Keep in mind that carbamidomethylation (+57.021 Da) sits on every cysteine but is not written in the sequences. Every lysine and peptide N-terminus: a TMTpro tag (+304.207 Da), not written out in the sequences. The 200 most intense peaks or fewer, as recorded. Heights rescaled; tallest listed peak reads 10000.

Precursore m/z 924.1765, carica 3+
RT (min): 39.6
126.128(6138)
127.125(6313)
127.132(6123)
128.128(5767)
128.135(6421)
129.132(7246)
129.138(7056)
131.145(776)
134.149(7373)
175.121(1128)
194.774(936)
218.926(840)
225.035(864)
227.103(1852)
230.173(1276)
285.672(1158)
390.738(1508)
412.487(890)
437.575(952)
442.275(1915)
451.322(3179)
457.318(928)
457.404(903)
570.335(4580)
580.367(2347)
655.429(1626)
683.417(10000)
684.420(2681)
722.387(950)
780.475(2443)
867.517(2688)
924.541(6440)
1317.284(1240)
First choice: HQLPPLQTNACPELSSLEK
Match confidence: 90%
Mods: only the fixed ones | Elemental formula: C109[13C]14H202N28[15N]4O37S | Intensity explained: 84% | Bond coverage: 7 of 18 | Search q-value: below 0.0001 | Protein: Protein HEXIM1 (Hexim1, Q8R409) | Position in protein: 69-87 | Protein's organism: Mus musculus | Measured neutral mass: 2769.508 Da
Fragment ions:
451.322 y1+
580.367 y2+
867.517 y5+
442.275 b1+
570.335 b2+
285.672 b2++
683.417 b3+
780.475 b4+
390.738 b4++
655.429 a3+
227.103 internal PE
126.128 reporter ion
127.125 reporter ion
127.132 reporter ion
128.128 reporter ion
128.135 reporter ion
129.132 reporter ion
129.138 reporter ion
131.145 reporter ion
134.149 reporter ion
684.420 b3+ 13C

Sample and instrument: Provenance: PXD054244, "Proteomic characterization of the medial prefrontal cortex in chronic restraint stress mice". The sample was sourced from Mus musculus. Experimental condition: material: medial prefrontal cortex. Digestion: trypsin. The mass spectrometer was Orbitrap Fusion Lumos.